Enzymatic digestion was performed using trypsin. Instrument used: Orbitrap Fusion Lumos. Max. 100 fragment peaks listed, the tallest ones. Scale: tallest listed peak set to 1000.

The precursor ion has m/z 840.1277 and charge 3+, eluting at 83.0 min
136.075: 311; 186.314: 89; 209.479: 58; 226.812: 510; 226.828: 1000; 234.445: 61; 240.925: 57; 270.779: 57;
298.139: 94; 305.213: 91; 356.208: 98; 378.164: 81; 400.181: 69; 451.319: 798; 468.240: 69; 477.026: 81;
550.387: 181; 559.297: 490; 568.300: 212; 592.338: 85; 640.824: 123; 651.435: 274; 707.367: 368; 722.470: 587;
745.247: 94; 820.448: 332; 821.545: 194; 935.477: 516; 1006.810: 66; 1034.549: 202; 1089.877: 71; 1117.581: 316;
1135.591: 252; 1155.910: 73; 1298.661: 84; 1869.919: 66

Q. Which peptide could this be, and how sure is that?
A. [TMTpro]-TWDIDVTYVDGQVATVK[TMTpro] [0.90] or [TMTpro]-TWEVDVTYVDGQVATVK[TMTpro] [0.10]
The fragments do not clearly separate these candidates.

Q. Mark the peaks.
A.
  451.319 y1
  550.387 y2
  651.435 y3
  722.470 y4
  821.545 y5
  592.338 b2
  707.367 b3
  820.448 b4
  935.477 b5
  1034.549 b6
  1135.591 b7
  1298.661 b8
  1117.581 b7-H2O
  378.164 internal-YVD
  400.181 internal-VDGQ
  136.075 Imm-Y
  305.213 tag ion

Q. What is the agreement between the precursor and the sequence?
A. That is an error of 0.0 ppm, since the calculated m/z is 840.1277.